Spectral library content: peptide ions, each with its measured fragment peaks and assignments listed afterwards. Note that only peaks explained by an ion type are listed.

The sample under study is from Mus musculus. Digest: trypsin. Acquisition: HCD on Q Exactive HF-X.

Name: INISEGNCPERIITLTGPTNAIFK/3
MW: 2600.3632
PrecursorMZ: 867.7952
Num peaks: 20
200.139 221 a2
211.108 128 b2-NH3
228.134 999 b2
294.182 187 y2
341.219 109 b3
384.188 48 internal-PTNA
395.726 32 y7²⁺
407.269 53 y3
411.225 34 b4-NH3
478.301 43 y4
598.774 31 b11-NH3²⁺
607.290 60 b11²⁺
790.448 146 y7
937.519 89 y17²⁺
948.517 265 y9
1023.047 251 y19²⁺
1087.569 202 y20²⁺
1131.089 565 y21²⁺
1187.632 255 y22²⁺
1326.650 58 b12
Certainty: secure, 99%

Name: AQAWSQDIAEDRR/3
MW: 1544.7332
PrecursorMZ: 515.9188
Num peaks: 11
159.091 399 immonium W
175.119 657 y1
200.103 618 b2
331.220 291 y2
380.208 290 y6²⁺
545.264 346 y9²⁺
638.306 469 y10²⁺
673.825 999 y11²⁺
729.343 215 y12-NH3²⁺
742.386 109 y6-NH3
1072.493 52 y9-NH3
Certainty: secure, 99%